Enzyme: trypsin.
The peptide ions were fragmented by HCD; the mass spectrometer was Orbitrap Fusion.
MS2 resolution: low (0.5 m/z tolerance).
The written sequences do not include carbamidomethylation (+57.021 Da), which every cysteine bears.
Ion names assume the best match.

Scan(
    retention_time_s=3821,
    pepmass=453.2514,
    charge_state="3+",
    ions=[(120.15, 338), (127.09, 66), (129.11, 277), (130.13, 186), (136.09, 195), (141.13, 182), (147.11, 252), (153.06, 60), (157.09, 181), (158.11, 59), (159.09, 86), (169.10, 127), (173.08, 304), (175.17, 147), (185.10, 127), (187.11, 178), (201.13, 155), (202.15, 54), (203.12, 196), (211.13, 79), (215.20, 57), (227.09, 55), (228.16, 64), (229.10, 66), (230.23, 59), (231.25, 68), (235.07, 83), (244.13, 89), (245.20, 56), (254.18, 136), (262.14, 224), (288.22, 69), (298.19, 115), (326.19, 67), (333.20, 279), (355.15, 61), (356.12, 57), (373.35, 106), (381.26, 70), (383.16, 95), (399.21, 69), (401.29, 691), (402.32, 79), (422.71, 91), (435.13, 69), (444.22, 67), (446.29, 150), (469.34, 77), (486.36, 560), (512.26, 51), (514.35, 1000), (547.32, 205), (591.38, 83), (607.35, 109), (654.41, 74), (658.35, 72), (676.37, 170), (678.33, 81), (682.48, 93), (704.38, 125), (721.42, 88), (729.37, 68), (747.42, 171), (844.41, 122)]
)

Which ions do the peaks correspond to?
y1 147.11; y2 262.14; y3 333.20; y4 446.29; y5 547.32; y6 676.37; y7 747.42; y8 844.41; y8++ 422.71; b2 254.18; b3 401.29; b3++ 201.13; b4 514.35; b6 682.48; y2-H2O 244.13; y6-H2O 658.35; y7-H2O 729.37; b3-H2O 383.16; a3 373.35; a4 486.36; a1 or y1-H2O 129.11; imm. F 120.15; b3 isotope 402.32

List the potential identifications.
RPFLPAETLADK
How sure: near certain, 99%

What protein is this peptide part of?
Uncharacterized protein (AB1Y20_021749, A0AB34JN38), residues 154 to 165.